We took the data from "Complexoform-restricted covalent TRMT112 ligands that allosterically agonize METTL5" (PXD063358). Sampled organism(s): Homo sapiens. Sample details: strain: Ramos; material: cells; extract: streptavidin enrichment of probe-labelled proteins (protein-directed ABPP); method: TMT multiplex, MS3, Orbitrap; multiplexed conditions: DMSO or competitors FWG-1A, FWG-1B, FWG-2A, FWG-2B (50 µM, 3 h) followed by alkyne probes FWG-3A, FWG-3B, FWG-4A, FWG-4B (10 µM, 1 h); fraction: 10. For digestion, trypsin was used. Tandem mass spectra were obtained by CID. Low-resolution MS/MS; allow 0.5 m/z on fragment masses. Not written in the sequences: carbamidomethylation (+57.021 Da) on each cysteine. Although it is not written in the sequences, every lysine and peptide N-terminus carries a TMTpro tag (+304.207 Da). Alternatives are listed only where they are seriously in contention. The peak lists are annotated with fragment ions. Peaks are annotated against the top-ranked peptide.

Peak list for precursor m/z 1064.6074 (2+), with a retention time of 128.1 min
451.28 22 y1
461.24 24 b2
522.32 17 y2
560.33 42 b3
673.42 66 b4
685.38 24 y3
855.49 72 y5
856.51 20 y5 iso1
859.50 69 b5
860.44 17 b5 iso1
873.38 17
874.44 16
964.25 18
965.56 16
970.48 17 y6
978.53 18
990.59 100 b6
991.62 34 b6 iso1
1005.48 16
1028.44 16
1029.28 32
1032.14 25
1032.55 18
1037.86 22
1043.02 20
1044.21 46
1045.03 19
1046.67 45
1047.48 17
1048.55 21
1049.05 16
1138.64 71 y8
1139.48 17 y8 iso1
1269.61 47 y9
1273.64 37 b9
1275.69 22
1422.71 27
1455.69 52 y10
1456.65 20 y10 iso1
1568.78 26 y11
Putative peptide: GVVLWMAPDGLYAK, 98%
PTMs: only the fixed ones; Molecular formula: C88[13C]14H160N18[15N]4O24S; Calculated monoisotopic mass: 2127.2048 Da; Precursor mass error: -2.1 ppm; Bond coverage: 10 of 13; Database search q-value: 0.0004; Protein: Interferon regulatory factor 4 (IRF4, Q15306); Order taken from the database: G1-V2, A7-P8, G10-L11